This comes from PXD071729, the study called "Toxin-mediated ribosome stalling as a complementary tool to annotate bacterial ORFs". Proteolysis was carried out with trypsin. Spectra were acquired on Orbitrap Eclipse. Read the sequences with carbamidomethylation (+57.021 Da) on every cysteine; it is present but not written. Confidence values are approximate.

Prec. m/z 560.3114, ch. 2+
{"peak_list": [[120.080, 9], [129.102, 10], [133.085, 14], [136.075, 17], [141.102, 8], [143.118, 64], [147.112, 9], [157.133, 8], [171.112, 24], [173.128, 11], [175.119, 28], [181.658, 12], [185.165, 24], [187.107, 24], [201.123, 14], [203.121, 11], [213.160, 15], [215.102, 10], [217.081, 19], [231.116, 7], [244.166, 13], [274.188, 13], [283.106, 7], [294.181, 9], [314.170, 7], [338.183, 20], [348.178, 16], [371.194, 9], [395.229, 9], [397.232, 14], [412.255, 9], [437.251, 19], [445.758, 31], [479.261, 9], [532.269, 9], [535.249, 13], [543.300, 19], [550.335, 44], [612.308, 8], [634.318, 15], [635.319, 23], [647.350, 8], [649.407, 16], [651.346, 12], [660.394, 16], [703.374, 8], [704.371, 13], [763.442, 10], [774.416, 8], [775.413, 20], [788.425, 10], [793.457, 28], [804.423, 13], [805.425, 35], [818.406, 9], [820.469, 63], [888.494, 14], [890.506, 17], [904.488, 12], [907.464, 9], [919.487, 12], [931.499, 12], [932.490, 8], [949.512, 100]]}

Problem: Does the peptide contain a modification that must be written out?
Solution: Nope.

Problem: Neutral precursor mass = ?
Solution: Mass (neutral) 1118.608 Da, computed as (m/z − 1.00728) × 2.

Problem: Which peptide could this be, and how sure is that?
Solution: AVEGNVLVYR
Confidence: confident
Other possibilities: -

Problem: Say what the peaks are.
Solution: y8 (949.512) | a2 (143.118) | y7 (820.469) | y4 (550.335) | y1 (175.119) | b2 (171.112) | y2 (338.183) | y3 (437.251) | Y immonium (136.075) | y5 (649.407) | y8-H2O (931.499) | y6 (763.442) | y8-NH3 (932.490)
Another precursor seems to contribute: DVVGIVSGSER (2+), giving b2 (215.102) | b3 (314.170) | b4 (371.194) | y5 (535.249) | y6 (634.318) | y8 (804.423)